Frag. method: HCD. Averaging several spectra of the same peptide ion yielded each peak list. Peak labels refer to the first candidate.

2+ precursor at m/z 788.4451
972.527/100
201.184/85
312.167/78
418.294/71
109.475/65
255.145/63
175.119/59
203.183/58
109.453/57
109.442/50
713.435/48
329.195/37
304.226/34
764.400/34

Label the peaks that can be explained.
175.119 (y1); 255.145 (y2-17); 312.167 (y3-17); 329.195 (y3); 418.294 (b1); 713.435 (y7); 764.400 (b4); 972.527 (y9)

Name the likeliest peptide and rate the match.
(itraq8)-LADC(cam)VGLTLGPR (firm, 99%)

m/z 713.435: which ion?
The peak at m/z 713.435 comes from y7, that is, the last 7 residues (GLTLGPR), charge 1+.

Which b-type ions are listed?
b1 and b4.